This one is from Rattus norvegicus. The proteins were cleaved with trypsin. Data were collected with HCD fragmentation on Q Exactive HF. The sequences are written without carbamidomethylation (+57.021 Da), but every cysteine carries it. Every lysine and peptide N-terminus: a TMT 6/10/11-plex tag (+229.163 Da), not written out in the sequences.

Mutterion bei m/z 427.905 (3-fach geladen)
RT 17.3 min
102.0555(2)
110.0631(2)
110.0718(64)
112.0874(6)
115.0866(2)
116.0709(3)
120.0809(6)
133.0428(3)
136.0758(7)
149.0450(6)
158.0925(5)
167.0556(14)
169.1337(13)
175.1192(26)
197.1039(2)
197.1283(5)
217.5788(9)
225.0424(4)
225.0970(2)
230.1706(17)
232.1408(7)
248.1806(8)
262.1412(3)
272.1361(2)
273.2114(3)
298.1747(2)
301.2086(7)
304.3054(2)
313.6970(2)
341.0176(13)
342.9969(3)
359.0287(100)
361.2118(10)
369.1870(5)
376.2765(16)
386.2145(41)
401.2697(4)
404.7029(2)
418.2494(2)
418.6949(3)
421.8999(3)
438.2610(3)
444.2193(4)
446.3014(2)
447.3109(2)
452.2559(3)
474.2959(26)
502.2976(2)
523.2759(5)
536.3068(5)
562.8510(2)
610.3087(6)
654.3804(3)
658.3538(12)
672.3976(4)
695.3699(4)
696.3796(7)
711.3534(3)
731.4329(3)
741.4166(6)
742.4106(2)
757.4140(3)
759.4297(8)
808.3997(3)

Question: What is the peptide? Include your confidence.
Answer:
* MLPTSHPNR (0.99)

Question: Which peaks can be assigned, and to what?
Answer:
y1 175.1192
y3 386.2145
y4 523.2759
y4^2 262.1412
y5 610.3087
y6 711.3534
y7 808.3997
y7^2 404.7029
b1 361.2118
b2 474.2959
b4 672.3976
b5 759.4297
y1-17 158.0925
y2-17 272.1361
y3-17 369.1870
b4-18 654.3804
b5-18 741.4166
a2 446.3014
a5 731.4329
precursor-18^3 421.8999
int SH-28 197.1039
int SH 225.0970
Imm-H 110.0718
Imm-R-17 112.0874
intact tag 230.1706